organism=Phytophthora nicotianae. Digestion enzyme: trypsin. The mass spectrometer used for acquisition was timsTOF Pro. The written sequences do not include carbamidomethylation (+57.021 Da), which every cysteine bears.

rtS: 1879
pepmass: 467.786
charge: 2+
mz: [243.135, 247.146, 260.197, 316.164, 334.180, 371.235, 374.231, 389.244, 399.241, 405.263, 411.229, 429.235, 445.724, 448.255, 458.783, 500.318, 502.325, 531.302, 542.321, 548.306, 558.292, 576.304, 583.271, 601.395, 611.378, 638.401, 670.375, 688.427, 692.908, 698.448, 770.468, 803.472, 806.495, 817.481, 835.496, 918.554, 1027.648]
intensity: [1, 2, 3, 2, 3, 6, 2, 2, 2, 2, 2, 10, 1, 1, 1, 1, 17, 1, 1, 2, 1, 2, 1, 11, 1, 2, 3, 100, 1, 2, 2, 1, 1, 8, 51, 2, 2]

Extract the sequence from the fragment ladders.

Precursor record: m/z 467.786 | charge 2+ | neutral mass 933.557 Da.

Starting from water plus a proton (19.018), the y series reads from the C-terminus:
y2 260.197: +241.179 = a gap (could be K + L/I, in either order)
y3 389.244: +129.047 = E
y4 502.325: +113.081 = L/I
y5 601.395: +99.070 = V
y6 688.427: +87.032 = S
y7 835.496: +147.069 = F
MH+ exceeds the last y ion by 99.07, corresponding to V

b ions in order from the N-terminus, measured from a proton (1.007):
b2 247.146: +246.139 = a gap (could be F + V, in either order)
b3 334.180: +87.034 = S

So far the sequence reads VFSVLE[241.179], with masses in place of the unread parts. L stands for leucine or isoleucine, which have the same mass.

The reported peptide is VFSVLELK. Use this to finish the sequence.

241.179 Da is LK, whose residues add up to 241.179.
Peptide mass: 933.554 Da (calculated).

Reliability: 99%
Annotated peaks:
ion	m/z
y6	688.427
y7	835.496
y4	502.325
y5	601.395
int SVLE	429.235
y7-H2O	817.481
y3-H2O	371.235
b3	334.180
y2	260.197
y3	389.244
b2	247.146
b3-H2O	316.164
parent-H2O++	458.783
int LE	243.135